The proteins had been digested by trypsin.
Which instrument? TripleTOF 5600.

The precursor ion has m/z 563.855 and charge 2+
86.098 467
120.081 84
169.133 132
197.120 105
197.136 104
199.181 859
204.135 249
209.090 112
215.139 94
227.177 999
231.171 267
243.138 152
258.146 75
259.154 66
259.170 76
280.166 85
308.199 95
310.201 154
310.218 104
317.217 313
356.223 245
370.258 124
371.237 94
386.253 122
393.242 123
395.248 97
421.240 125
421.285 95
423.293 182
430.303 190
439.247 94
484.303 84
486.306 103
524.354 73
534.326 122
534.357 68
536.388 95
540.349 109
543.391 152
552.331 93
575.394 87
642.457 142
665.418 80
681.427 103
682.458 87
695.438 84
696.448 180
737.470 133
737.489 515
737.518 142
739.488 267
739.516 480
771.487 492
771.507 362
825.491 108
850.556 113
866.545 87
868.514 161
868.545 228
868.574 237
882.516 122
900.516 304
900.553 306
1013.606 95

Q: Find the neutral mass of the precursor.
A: 1125.695 Da, calculated as (m/z − 1.00728) × 2.

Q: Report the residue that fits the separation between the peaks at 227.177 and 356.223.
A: Delta = 129.046; match: glutamate (E) (residue mass 129.043).

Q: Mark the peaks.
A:
  771.487 y6
  386.253 y6++
  900.553 y7 +E
  1013.606 y8 +L
  227.177 b2 +IL
  356.223 b3 +E
  540.349 b5 +LA
  696.448 b6 +R
  882.516 y7-H2O
  199.181 a2
  484.303 internal ARKQ
  86.098 immonium L/I

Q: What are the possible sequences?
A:
1. ILELARKQR: 95%

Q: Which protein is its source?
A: Nucleolar MIF4G domain-containing protein 1 (NOM1, Q5C9Z4), residues 642 to 650.

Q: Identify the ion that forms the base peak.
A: Identity of m/z 227.177: b2 - the first 2 residues (IL), charge 1+.

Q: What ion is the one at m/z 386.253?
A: The signal at m/z 386.253 is annotated y6++: the last 6 residues (LARKQR), charge 2+.